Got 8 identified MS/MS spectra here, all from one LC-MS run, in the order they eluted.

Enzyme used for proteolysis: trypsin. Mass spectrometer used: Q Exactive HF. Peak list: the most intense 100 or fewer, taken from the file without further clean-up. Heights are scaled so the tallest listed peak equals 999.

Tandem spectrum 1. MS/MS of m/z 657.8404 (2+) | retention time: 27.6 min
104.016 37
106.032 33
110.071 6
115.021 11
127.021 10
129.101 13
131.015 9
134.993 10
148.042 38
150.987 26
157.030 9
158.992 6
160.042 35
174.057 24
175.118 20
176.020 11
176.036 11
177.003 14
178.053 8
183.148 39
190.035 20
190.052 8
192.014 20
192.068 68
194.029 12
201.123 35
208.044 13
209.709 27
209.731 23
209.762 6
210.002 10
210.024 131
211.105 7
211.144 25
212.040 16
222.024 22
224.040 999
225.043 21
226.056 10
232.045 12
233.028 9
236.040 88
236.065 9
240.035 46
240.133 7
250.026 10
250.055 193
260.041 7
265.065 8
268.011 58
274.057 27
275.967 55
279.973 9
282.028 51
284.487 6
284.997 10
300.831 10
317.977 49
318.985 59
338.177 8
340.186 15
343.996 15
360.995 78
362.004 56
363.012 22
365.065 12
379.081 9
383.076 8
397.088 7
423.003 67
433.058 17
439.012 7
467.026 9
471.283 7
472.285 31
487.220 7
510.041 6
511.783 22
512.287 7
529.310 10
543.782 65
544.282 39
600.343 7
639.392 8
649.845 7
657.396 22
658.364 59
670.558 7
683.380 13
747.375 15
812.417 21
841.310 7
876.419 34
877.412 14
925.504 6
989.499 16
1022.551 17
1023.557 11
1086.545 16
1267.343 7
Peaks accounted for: [(543.782, "y9++"), (544.282, "y9++ isotope"), (201.123, "a2"), (876.419, "y7"), (472.285, "y4"), (511.783, "y9-CH4SO++"), (812.417, "y7-CH4SO"), (175.118, "y1"), (1022.551, "y9-CH4SO"), (1086.545, "y9"), (989.499, "y8"), (747.375, "y6"), (683.380, "y6-CH4SO"), (1023.557, "y9-CH4SO isotope"), (600.343, "y5"), (211.105, "b2-H2O"), (512.287, "y9-CH4SO++ isotope"), (925.504, "y8-CH4SO")]
Sequence: EVPLEM[Oxidation]QPTVR
Match probability: 90%

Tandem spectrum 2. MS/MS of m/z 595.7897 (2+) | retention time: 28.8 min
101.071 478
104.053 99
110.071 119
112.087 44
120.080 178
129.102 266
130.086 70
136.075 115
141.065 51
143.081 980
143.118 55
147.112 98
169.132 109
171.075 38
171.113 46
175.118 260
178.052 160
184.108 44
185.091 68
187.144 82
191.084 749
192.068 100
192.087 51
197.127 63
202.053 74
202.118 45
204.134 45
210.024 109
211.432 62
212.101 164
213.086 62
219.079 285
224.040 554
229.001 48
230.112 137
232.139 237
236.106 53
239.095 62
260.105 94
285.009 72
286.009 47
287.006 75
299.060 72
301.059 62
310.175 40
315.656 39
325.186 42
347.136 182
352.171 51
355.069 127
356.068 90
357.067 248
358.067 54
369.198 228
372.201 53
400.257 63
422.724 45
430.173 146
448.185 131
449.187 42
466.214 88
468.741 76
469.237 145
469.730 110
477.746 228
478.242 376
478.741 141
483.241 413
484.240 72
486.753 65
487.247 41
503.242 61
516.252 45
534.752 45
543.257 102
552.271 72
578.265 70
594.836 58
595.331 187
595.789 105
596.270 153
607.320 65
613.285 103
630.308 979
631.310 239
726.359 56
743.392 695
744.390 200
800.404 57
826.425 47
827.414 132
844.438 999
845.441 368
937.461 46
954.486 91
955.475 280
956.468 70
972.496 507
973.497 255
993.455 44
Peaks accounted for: [(844.438, "y7"), (630.308, "y5"), (191.084, "a2"), (743.392, "y6"), (972.496, "y8"), (101.071, "immonium Q"), (483.241, "y4"), (478.242, "y8-NH3++"), (845.441, "y7 isotope"), (219.079, "b2"), (955.475, "y8-NH3"), (175.118, "y1"), (973.497, "y8 isotope"), (631.310, "y5 isotope"), (232.139, "y2"), (369.198, "y3"), (477.746, "y8-H2O++"), (744.390, "y6 isotope"), (347.136, "b3"), (120.080, "immonium F"), (212.101, "int(QT-H2O)"), (430.173, "b4-H2O"), (478.741, "y8-NH3++ isotope"), (230.112, "int(QT)"), (827.414, "y7-NH3"), (448.185, "b4"), (110.071, "immonium H"), (595.789, "precursor++"), (613.285, "y5-NH3"), (543.257, "b5-H2O"), (104.053, "immonium M"), (260.105, "int(MQ)"), (954.486, "y8-H2O"), (466.214, "y4-NH3"), (552.271, "y9++"), (484.240, "y4 isotope"), (486.753, "y8++"), (726.359, "y6-NH3"), (372.201, "y6++"), (352.171, "y3-NH3"), (192.087, "a2 isotope"), (826.425, "y7-H2O"), (422.724, "y7++"), (202.118, "int(QT-CO)"), (112.087, "immonium R-NH3"), (449.187, "b4 isotope"), (315.656, "y5++")]
Sequence: SMQTLFNHGR
Match probability: 99%

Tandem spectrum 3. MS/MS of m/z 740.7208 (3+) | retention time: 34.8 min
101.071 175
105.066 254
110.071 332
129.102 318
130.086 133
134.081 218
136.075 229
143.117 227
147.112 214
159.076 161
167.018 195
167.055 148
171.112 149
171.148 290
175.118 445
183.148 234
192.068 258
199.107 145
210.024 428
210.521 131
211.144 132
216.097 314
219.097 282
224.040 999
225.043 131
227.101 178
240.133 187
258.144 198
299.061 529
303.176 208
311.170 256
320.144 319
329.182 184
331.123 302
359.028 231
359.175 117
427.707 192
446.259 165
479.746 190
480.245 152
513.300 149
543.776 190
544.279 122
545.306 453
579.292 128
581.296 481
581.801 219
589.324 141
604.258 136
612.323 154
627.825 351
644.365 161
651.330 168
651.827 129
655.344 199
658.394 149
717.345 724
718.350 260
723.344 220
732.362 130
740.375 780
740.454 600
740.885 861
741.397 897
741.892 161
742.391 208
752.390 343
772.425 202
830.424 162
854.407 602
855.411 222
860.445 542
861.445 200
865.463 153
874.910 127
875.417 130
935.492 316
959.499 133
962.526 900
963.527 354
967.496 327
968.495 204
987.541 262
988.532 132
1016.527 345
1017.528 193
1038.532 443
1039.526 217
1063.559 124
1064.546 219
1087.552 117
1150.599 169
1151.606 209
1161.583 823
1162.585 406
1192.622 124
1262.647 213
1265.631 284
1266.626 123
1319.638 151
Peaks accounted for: [(962.526, "y8"), (717.345, "b7"), (175.118, "y1"), (963.527, "y8 isotope"), (752.390, "y6"), (110.071, "immonium H"), (718.350, "b7 isotope"), (136.075, "immonium Y"), (479.746, "b9++"), (543.776, "b11++"), (101.071, "immonium Q"), (830.424, "b8"), (865.463, "y7"), (480.245, "b9++ isotope"), (589.324, "y5"), (604.258, "b6"), (579.292, "b12++"), (1063.559, "y9"), (544.279, "b11++ isotope"), (359.175, "b7++")]
Sequence: SNHHGALIQAGATPIYLETAR
Match probability: 99%
Probably mixed in: GISALALHGDLEQR/2 at m/z 740.40, with b2 171.112, b3 258.144, y2 303.176, b4 329.182, b6 513.300, y4 545.306, y7 854.407, b10 935.492, y8 967.496, y9 1038.532, y10 1151.606

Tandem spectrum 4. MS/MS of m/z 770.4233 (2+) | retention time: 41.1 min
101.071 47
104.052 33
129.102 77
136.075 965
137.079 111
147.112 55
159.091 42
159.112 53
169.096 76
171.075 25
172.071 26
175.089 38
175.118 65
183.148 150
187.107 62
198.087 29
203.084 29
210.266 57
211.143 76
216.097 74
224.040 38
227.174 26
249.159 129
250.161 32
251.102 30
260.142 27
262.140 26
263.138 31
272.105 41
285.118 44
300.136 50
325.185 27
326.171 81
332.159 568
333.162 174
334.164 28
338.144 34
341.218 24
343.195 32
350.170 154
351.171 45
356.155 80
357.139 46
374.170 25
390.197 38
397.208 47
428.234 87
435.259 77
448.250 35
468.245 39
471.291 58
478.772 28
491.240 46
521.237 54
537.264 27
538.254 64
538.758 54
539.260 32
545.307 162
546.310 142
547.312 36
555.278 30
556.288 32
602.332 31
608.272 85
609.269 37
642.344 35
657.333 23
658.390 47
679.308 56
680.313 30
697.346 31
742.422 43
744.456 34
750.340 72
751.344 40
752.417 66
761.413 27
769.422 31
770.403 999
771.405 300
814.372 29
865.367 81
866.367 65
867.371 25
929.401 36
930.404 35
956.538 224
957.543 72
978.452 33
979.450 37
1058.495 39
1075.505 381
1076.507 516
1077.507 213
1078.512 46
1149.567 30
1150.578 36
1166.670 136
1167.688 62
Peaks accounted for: [(956.538, "y9"), (1166.670, "y11"), (356.155, "b4-H2O"), (129.102, "y1-H2O"), (216.097, "b2"), (957.543, "y9 isotope"), (147.112, "y1"), (101.071, "a1"), (357.139, "b4-NH3"), (285.118, "b3-H2O"), (744.456, "y7"), (198.087, "b2-H2O"), (478.772, "y9++"), (761.413, "precursor-H2O++"), (374.170, "b4")]
Sequence: QSSAPLPDATAQLLK
Match probability: 90%

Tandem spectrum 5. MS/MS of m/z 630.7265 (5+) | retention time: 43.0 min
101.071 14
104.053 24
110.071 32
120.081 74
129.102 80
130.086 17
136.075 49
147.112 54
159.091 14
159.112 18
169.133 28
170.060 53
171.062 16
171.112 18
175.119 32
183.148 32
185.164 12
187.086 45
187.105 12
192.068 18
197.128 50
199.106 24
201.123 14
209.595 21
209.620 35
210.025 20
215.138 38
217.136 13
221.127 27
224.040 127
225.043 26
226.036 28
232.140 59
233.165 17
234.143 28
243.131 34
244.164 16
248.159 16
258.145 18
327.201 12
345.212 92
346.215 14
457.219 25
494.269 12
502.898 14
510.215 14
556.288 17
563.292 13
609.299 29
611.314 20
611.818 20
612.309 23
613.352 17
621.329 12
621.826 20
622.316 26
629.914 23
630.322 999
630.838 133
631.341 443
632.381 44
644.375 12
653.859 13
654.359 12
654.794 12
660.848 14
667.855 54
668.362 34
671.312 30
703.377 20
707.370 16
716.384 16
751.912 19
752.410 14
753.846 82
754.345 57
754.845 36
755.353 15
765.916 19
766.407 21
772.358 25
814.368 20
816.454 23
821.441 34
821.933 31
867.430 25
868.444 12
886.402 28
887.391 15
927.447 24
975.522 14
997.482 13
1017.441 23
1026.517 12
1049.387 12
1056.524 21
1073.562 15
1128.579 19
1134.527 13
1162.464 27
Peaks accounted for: [(345.212, "y3"), (753.846, "y13++"), (129.102, "y1-H2O"), (120.081, "immonium F"), (754.345, "y13++ isotope"), (147.112, "y1"), (667.855, "b12++"), (136.075, "immonium Y"), (754.845, "y13++ 2nd isotope"), (668.362, "b12++ isotope"), (110.071, "immonium H"), (671.312, "b6"), (221.127, "a2"), (867.430, "b8"), (457.219, "b4"), (104.053, "immonium M"), (611.818, "b11++ isotope"), (703.377, "y7"), (611.314, "b11++"), (765.916, "b14++"), (130.086, "y1-NH3"), (556.288, "b5"), (707.370, "b13-H2O++"), (248.159, "y2"), (716.384, "b13++"), (755.353, "y13++ 3rd isotope"), (346.215, "y3 isotope"), (502.898, "y13+++"), (1134.527, "y10"), (997.482, "y9"), (327.201, "y3-H2O"), (654.794, "y11++")]
Sequence: TFAHVDPVKEPIPVIPTC[+71.0371]HYMMGGIPTK
Match probability: 90%

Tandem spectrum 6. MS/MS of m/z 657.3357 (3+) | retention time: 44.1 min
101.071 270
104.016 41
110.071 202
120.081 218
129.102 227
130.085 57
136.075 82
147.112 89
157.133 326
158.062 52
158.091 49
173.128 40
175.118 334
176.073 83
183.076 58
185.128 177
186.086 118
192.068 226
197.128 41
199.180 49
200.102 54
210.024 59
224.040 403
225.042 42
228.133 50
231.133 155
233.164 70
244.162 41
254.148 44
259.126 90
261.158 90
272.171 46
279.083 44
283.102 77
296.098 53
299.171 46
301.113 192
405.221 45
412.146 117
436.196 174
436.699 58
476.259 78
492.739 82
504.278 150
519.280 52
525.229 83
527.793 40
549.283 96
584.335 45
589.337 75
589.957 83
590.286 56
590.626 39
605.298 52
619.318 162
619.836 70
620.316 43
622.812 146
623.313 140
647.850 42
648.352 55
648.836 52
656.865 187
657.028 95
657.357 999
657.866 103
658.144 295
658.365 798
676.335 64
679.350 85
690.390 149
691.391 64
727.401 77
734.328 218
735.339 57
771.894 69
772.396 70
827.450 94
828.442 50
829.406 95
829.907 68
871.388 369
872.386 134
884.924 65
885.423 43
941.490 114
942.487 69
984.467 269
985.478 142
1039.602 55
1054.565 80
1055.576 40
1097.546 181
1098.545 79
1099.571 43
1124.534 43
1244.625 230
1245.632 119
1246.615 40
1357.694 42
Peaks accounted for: [(871.388, "y7"), (175.118, "y1"), (157.133, "a2"), (101.071, "immonium Q"), (984.467, "y8"), (1244.625, "y10"), (120.081, "immonium F"), (734.328, "y6"), (110.071, "immonium H"), (301.113, "int(QDG)"), (1097.546, "y9"), (185.128, "b2"), (436.196, "y7++"), (504.278, "y4"), (622.812, "y10++"), (985.478, "y8 isotope"), (623.313, "y10++ isotope"), (872.386, "y7 isotope"), (1245.632, "y10 isotope"), (549.283, "y9++"), (829.406, "y14++"), (679.350, "y11++"), (492.739, "y8++"), (1098.545, "y9 isotope"), (772.396, "y13++ isotope"), (771.894, "y13++"), (829.907, "y14++ isotope"), (884.924, "y15-NH3++"), (436.699, "y7++ isotope"), (158.091, "y1-NH3"), (299.171, "int(GQI)"), (885.423, "y15-NH3++ isotope"), (1357.694, "y11")]
Sequence: LAQDGQIFLLHDDTLDR
Match probability: 99%

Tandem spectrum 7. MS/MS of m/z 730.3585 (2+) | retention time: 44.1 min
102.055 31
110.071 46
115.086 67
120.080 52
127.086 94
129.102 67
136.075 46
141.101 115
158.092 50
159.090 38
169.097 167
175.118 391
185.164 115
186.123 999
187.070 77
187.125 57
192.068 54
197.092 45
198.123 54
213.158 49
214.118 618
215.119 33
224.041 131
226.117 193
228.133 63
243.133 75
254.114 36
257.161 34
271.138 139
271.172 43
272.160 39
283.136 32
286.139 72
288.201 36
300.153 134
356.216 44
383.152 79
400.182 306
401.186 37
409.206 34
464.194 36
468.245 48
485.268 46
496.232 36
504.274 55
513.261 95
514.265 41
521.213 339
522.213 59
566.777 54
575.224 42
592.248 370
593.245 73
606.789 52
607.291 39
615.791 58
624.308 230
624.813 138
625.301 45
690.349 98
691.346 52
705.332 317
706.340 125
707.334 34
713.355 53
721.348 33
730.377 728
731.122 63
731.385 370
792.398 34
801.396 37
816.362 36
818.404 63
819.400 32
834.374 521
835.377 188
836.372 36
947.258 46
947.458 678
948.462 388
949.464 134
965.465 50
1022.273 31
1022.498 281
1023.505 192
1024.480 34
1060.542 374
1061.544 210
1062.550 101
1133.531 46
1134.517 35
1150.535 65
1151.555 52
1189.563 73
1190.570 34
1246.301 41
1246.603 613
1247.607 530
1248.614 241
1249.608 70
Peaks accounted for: [(186.123, "a2"), (947.458, "y8"), (214.118, "b2"), (1246.603, "y11"), (1247.607, "y11 isotope"), (834.374, "y7"), (175.118, "y1"), (948.462, "y8 isotope"), (1060.542, "y9"), (592.248, "y5"), (521.213, "y4"), (705.332, "y6"), (400.182, "b4"), (1248.614, "y11 2nd isotope"), (1061.544, "y9 isotope"), (835.377, "y7 isotope"), (271.138, "b3"), (949.464, "y8 2nd isotope"), (300.153, "int(GEI)"), (706.340, "y6 isotope"), (1062.550, "y9 2nd isotope"), (513.261, "b5"), (383.152, "b4-NH3"), (187.070, "int(GE)"), (243.133, "int(EI)"), (286.139, "int(VGE)"), (1249.608, "y11 3rd isotope"), (522.213, "y4 isotope"), (187.125, "a2 isotope"), (158.092, "y1-NH3"), (485.268, "a5"), (197.092, "b2-NH3"), (356.216, "int(EII)"), (575.224, "y5-NH3"), (514.265, "b5 isotope"), (401.186, "b4 isotope"), (254.114, "b3-NH3"), (816.362, "y7-H2O"), (464.194, "y3"), (215.119, "b2 isotope"), (102.055, "immonium E")]
Sequence: NVGEIIELAGC[+71.0371]DR
Match probability: 90%

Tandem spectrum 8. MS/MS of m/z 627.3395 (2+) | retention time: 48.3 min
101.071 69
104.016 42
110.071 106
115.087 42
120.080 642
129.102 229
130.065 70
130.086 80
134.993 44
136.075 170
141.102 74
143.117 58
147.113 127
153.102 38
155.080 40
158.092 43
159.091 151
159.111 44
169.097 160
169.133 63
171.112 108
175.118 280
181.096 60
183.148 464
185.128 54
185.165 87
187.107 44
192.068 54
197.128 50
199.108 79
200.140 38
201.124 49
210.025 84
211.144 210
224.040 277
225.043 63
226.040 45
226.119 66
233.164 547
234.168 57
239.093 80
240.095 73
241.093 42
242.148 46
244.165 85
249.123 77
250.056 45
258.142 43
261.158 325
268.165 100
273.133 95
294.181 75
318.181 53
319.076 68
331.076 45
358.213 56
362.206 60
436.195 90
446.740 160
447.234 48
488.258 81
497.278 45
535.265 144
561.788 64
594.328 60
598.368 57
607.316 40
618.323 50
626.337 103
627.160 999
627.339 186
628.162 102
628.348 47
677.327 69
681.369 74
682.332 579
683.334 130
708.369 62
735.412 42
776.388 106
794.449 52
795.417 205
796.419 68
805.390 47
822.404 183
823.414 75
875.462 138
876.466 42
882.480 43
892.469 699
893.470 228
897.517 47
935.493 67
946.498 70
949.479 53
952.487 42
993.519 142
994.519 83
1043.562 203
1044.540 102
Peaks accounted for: [(892.469, "y7"), (120.080, "immonium F"), (682.332, "y5"), (233.164, "a2"), (261.158, "b2"), (175.118, "y1"), (893.470, "y7 isotope"), (795.417, "y6"), (627.339, "precursor++"), (446.740, "y7++"), (535.265, "y4"), (993.519, "y8"), (683.334, "y5 isotope"), (436.195, "y3"), (994.519, "y8 isotope"), (488.258, "y8-H2O++"), (796.419, "y6 isotope"), (561.788, "y9-H2O++"), (362.206, "b3"), (234.168, "a2 isotope"), (358.213, "int(PIF)"), (158.092, "y1-NH3")]
Sequence: LFTPIFVC[+71.0371]SR
Match probability: 90%